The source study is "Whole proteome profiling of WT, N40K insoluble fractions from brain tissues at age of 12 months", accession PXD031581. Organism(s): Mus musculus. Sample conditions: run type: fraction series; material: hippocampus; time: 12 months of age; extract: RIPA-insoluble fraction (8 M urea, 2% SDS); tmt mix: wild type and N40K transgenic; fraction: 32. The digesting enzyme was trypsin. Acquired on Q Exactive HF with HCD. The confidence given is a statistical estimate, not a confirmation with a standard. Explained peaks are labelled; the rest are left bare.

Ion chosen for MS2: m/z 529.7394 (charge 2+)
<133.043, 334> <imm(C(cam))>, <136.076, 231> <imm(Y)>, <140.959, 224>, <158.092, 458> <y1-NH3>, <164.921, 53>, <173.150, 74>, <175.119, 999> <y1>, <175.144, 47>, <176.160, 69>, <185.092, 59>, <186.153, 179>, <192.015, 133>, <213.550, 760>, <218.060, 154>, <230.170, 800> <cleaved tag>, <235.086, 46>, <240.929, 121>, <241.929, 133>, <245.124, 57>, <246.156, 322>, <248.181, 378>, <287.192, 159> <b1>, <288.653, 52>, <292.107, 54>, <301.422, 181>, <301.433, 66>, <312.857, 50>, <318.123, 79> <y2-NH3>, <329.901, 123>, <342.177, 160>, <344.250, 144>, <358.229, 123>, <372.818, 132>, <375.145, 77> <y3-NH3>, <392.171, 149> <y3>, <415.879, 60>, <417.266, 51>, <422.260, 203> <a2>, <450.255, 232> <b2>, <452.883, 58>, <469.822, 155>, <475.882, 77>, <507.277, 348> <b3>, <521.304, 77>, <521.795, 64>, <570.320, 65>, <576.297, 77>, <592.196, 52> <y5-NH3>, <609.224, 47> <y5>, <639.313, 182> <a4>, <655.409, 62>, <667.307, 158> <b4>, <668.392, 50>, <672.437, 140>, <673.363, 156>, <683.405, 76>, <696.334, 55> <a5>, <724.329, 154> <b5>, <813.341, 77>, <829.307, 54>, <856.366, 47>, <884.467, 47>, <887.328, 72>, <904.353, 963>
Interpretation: [TMT6plex]-GYGC[Carbamidomethyl]GC[Carbamidomethyl]R
Estimated confidence: very strong
PTMs: a TMT 6/10/11-plex tag on the N-terminus, carbamidomethylation on C4 and carbamidomethylation on C6
Formula: C39[13C]4H68N13[15N]O13S2
Calculated mass: 1057.4636 Da
Precursor error: +0.6 ppm
Measured neutral mass: 1057.464 Da
Order taken from the database: none